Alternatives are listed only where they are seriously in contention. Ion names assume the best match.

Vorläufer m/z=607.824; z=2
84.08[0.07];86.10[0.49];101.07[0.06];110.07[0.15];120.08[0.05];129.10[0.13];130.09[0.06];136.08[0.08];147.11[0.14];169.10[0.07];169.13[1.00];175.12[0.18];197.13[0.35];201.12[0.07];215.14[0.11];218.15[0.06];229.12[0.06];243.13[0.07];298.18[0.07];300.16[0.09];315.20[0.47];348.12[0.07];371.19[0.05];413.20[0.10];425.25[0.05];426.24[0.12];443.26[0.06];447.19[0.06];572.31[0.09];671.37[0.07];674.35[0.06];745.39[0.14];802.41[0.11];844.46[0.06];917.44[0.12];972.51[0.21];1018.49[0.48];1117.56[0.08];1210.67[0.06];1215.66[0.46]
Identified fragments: 86.10 -> immonium L/I, 175.12 -> y1, 215.14 -> a2, 243.13 -> b2, 300.16 -> b3, 371.19 -> b4, 674.35 -> y6, 745.39 -> y7, 844.46 -> y8, 972.51 -> y10
Assignment: IEGAVAADLEAR, probability 0.99
Modifications: none | Theoretical neutral mass: 1213.6303 Da | Explained intensity: 23% | Bond coverage: 6 of 11 | Observed mass: 1213.633 Da | Order not shown by the fragments: I1-E2, A7-A11

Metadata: The sample was obtained from Streptomyces rimosus subsp. rimosus. Sample conditions: material: cells. Enzyme: trypsin. The peptides were measured on Q Exactive HF. Where isotope peaks gave a fragment's charge, it was converted to its singly charged m/z.